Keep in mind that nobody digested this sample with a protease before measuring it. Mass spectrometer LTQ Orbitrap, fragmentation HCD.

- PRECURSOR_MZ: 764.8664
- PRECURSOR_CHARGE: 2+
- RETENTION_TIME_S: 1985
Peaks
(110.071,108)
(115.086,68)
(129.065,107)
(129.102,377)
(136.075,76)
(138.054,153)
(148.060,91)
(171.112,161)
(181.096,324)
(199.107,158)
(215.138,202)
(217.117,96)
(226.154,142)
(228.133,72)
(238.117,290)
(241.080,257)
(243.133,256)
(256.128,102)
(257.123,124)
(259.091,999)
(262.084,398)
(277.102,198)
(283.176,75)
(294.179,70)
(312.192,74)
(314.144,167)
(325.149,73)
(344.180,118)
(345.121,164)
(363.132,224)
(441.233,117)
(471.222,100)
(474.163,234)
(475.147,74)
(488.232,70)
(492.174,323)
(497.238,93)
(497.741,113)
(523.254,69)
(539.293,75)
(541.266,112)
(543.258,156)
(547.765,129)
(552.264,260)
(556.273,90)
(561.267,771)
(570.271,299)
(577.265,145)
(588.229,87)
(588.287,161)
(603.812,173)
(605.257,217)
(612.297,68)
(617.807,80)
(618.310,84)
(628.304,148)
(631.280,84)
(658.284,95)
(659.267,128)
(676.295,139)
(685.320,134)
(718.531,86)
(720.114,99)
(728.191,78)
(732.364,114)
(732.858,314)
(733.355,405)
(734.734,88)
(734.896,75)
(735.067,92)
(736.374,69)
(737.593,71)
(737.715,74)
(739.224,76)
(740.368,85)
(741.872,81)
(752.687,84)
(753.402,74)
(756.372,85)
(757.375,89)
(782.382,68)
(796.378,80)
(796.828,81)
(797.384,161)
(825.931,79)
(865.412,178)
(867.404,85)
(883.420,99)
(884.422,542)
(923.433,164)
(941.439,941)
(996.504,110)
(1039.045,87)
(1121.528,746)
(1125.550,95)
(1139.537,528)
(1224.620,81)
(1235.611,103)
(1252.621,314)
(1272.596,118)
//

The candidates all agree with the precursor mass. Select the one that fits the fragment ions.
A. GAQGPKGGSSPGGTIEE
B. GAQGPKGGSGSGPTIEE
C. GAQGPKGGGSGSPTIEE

Choice B, GAQGPKGGSGSGPTIEE. Counting the matched b and y ions gives 11 for A, 16 for B and 14 for C.

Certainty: 0.99
Fragment matches: 259.091 (y2-H2O), 941.439 (b12), 561.267 (b14-H2O++), 1121.528 (b14-H2O), 884.422 (b11), 1139.537 (b14), 181.096 (int. PT-H2O), 1252.621 (b15), 570.271 (b14++), 238.117 (int. GPT-H2O), 243.133 (int. IE), 215.138 (int. TI), 277.102 (y2), 314.144 (b4), 923.433 (b12-H2O), 797.384 (b10), 588.287 (y5), 171.112 (int. PT-CO), 199.107 (int. PT), 226.154 (int. PK), 257.123 (b3), 344.180 (int. TIE), 1272.596 (y14), 441.233 (int. PTIE), 129.065 (b2), 1235.611 (b15-NH3), 256.128 (int. GPT), 471.222 (b12++), 148.060 (y1), 740.368 (b9), 618.310 (b15-H2O++ M+1), 1224.620 (a15), 617.807 (b15-H2O++), 283.176 (int. GPK), 539.293 (b6), 312.192 (int. PTI), 294.179 (int. PTI-H2O)